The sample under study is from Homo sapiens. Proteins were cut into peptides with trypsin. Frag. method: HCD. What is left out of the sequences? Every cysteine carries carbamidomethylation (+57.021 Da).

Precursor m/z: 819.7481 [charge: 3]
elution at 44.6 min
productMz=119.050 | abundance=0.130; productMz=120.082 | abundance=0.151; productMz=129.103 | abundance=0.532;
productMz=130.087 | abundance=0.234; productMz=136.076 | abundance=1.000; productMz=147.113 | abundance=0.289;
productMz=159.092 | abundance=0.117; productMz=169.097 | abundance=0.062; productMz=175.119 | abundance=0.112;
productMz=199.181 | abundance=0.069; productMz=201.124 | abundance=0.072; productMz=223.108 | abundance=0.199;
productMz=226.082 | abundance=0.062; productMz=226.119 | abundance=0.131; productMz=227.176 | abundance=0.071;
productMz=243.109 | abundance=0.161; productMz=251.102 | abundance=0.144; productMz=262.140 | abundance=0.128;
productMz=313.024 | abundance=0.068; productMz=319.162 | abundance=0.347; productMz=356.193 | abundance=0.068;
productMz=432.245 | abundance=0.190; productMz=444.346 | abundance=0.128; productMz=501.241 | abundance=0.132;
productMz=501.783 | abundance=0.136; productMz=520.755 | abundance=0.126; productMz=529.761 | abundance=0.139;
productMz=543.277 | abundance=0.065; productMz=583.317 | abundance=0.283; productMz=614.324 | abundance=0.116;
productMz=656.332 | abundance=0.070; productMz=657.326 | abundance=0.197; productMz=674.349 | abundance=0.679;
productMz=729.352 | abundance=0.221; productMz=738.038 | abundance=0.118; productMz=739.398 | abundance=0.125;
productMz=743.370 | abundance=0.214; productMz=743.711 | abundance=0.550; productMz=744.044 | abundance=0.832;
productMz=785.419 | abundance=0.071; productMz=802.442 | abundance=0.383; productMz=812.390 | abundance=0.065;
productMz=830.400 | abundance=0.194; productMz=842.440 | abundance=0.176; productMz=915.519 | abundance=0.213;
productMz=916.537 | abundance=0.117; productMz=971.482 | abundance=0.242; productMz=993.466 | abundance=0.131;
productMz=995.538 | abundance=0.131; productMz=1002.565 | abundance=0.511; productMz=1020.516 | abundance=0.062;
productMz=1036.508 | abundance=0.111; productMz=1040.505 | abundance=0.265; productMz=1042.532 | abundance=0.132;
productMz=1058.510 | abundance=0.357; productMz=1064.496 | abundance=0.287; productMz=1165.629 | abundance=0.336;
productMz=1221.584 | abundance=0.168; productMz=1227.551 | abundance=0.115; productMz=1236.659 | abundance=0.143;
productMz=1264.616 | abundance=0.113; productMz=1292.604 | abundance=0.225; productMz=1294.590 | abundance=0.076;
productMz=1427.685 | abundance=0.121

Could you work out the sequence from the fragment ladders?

The uncharged mass of the precursor at m/z 819.7481 (3+) is 2456.222 Da.

y series | from C-terminus | start H2O + H+ (19.018):
y1 147.113: +128.095 = K
y2 262.140: +115.027 = D
y3 319.162: +57.022 = G
y4 432.245: +113.083 = L/I
y6 674.349: +242.104 = a mass that would fit N + Q
y7 802.442: +128.093 = K
y8 915.519: +113.077 = L/I
y9 1002.565: +87.046 = S
y10 1165.629: +163.064 = Y
y11 1236.659: +71.030 = A
Interval from the last y ion to the full peptide (MH+): 1220.57 = a stretch of undetermined residues

b ions read from the N-terminal end; the starting point is a proton (1.007):
b(n) 729.352: +728.345 = a stretch of undetermined residues
b(n) 842.440: +113.088 = L/I
b(n) 971.482: +129.042 = E
b(n) 1058.510: +87.028 = S
b(n) 1221.584: +163.074 = Y
b(n) 1292.604: +71.020 = A

The steps fix (728.345 Da)LESYAYSLK(242.104 Da)LGDK, where a mass stands for residues that they leave open. Mass does not tell L from I, so L stands for either.

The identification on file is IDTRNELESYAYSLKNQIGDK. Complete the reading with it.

728.345: IDTRNE, 728.345 by calculation
242.104: NQ, 242.102 by calculation
The whole peptide comes to 2456.218 Da, against 2456.222 measured.

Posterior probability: 0.99
Fragment matches: 136.08 imm. Y, 744.04 y19+++ 13C, 674.35 y6, 743.71 y19+++, 129.10 y1-H2O, 1002.57 y9, 802.44 y7, 1058.51 b9, 319.16 y3, 1165.63 y10, 147.11 y1, 583.32 y10++, 1040.51 b9-H2O, 971.48 b8, 130.09 y1-NH3, 1292.60 b11, 729.35 b6, 915.52 y8, 223.11 int SY-CO, 657.33 y6-NH3, 432.25 y4, 842.44 b7, 1221.58 b10, 243.11 int NQ, 251.10 int SY, 1236.66 y11, 529.76 b9++, 501.78 y9++, 501.24 int TRNE, 262.14 y2, 520.76 b9-H2O++, 1264.62 a11, 201.12 a2, 785.42 y7-NH3, 656.33 y6-H2O, 356.19 int NQI, 543.28 y5-NH3